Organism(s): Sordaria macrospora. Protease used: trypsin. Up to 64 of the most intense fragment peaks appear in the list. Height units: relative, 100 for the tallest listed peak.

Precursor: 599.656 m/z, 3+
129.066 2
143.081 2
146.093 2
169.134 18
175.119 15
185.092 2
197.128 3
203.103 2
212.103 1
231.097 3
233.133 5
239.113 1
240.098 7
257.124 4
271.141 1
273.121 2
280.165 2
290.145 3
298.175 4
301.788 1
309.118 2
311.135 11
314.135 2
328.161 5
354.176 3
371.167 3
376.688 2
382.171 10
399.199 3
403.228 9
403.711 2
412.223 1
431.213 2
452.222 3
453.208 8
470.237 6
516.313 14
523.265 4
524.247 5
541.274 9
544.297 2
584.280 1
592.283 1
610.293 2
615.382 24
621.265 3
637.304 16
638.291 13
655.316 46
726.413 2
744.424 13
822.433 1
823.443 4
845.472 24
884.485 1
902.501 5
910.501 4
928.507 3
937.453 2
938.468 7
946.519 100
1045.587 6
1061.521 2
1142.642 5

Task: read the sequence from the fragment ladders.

The precursor is at m/z 599.656, its charge is 3+, and its neutral mass is 1795.946 Da.

y series (read from the C-terminus; start 19.018, water plus a proton):
y1 175.119: +156.101 = R
y2 290.145: +115.026 = D
y3 403.228: +113.083 = L/I
y4 516.313: +113.085 = L/I
y5 615.382: +99.069 = V
y6 744.424: +129.042 = E
y7 845.472: +101.048 = T
y8 946.519: +101.047 = T
y9 1045.587: +99.068 = V
y10 1142.642: +97.055 = P
Subtract the last y ion from the whole peptide (MH+): 654.31 = unidentified residues

The b-ion series, read from the N-terminus, with a start of 1.007 (one proton):
b2 257.124: +256.117 = a gap consistent with Q + Q
b3 328.161: +71.037 = A
b4 399.199: +71.038 = A
b5 470.237: +71.038 = A
b6 541.274: +71.037 = A
b7 655.316: +114.042 = N

Sequence with mass gaps: {256.117}AAAANPVTTEVLLDR. Leu and Ile weigh the same, so both are written L.

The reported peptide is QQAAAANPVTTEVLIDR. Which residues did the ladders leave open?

QQ accounts for the 256.117 gap (calc. 256.117).
The peptide's calculated mass is 1795.943 Da.

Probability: 99%
Assignments: [(143.081, "int. AA"), (169.134, "int. PV-28"), (175.119, "y1"), (185.092, "int. TT-18"), (197.128, "int. PV"), (203.103, "int. TT"), (212.103, "int. NP"), (231.097, "int. TE"), (239.113, "b2-18"), (240.098, "b2-17"), (257.124, "b2"), (271.141, "int. QAA"), (273.121, "y2-17"), (280.165, "int. PVT-18"), (290.145, "y2"), (298.175, "int. PVT"), (311.135, "b3-17"), (328.161, "b3"), (354.176, "int. AANP"), (382.171, "b4-17"), (399.199, "b4"), (403.228, "y3"), (431.213, "int. VTTE"), (452.222, "b5-18"), (453.208, "b5-17"), (470.237, "b5"), (516.313, "y4"), (523.265, "b6-18"), (524.247, "b6-17"), (541.274, "b6"), (615.382, "y5"), (637.304, "b7-18"), (638.291, "b7-17"), (655.316, "b7"), (726.413, "y6-18"), (744.424, "y6"), (845.472, "y7"), (928.507, "y8-18"), (946.519, "y8"), (1045.587, "y9"), (1142.642, "y10")]